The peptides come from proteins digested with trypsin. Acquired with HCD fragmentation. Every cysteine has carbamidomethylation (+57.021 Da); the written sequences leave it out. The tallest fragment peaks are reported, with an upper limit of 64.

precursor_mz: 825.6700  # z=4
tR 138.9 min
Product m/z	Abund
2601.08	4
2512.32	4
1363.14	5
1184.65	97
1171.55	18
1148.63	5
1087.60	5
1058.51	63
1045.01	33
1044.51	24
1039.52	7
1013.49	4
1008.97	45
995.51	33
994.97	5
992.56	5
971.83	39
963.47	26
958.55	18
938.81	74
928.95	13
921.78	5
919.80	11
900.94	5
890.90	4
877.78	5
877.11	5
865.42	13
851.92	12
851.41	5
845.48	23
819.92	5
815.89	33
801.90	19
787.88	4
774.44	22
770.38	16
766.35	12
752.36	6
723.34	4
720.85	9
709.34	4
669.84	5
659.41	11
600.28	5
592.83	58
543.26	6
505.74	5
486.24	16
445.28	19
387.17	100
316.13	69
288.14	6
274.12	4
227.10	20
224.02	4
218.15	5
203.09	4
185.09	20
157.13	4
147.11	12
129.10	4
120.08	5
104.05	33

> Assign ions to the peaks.
147.11,y(1) +K
218.15,y(2) +A
445.28,y(5) +GAV
659.41,y(7) +TL
774.44,y(8) +D
845.48,y(9) +A
958.55,y(10) +I
1087.60,y(11) +E
1184.65,y(12) +P
592.83,y(12)^2
877.11,y(26)^3
919.80,y(28)^3 +GA
938.81,y(29)^3 +G
971.83,y(30)^3 +V
995.51,y(31)^3 +A
185.09,b(2) +(+42.01)-AA
316.13,b(3) +M
387.17,b(4) +A
486.24,b(5) +V
543.26,b(6) +G
600.28,b(7) +G
928.95,b(20)^2
1008.97,b(21)^2 +C
1058.51,b(22)^2 +V
1171.55,b(24)^2 +PE
129.10,y(1)-H2O
505.74,b(12)-H2O^2
1363.14,b(28)-NH3^2
288.14,a(3)
203.09,int AM
227.10,int PE
274.12,int AMA
104.05,immonium M

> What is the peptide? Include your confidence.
{"(+42.01)-AAMAVGGAGGSRVSSGRDLNCVPEIADTLGAVAK": "99%"}

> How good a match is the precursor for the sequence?
The m/z calculates to 825.6672, so the error is +3.4 ppm.

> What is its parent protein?
Protein arginine N-methyltransferase 5 (PRMT5, O14744), residues 2 to 35.

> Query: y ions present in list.
y1, y2, y5, y7, y8, y9, y10, y11, y12, y26, y28, y29, y30 and y31.

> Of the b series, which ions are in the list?
b2, b3, b4, b5, b6, b7, b20, b21, b22 and b24.